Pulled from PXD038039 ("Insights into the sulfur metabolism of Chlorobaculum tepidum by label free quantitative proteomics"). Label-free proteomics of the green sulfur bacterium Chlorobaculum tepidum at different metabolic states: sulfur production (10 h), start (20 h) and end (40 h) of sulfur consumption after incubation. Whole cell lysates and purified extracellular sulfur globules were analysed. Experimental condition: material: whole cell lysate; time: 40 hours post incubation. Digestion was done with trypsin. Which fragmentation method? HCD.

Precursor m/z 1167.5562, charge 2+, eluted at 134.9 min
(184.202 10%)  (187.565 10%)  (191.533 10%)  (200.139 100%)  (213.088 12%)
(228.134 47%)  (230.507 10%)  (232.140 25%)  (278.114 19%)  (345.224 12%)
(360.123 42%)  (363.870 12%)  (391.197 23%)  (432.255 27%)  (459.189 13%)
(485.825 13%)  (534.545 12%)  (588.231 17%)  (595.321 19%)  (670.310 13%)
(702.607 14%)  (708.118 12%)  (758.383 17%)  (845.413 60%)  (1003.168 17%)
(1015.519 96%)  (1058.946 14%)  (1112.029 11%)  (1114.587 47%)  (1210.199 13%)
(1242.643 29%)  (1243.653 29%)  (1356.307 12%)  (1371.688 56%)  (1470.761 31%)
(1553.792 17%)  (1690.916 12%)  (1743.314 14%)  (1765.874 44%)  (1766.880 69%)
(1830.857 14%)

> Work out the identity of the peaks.
232.14: y2+, 345.22: y3+, 432.26: y4+, 595.32: y5+, 758.38: y6+, 845.41: y7+, 1015.52: y9+, 1114.59: y10+, 1242.64: y11+, 1371.69: y12+, 1470.76: y13+, 228.13: b2+, 391.20: b3+, 1553.79: y14-CH4SO+, 1765.87: y16-CH4SO+, 200.14: a2+, 213.09: int PD, 278.11: int YN, 360.12: int PDM(+15.99), 459.19: int PDM(+15.99)V, 588.23: int PDM(+15.99)VE, 1243.65: y11+ isotope, 1766.88: y16-CH4SO+ isotope

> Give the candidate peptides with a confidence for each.
NIYNPDM(+15.99)VEQVGISYYSIGR
Estimated confidence: 99%
Runners-up: nothing close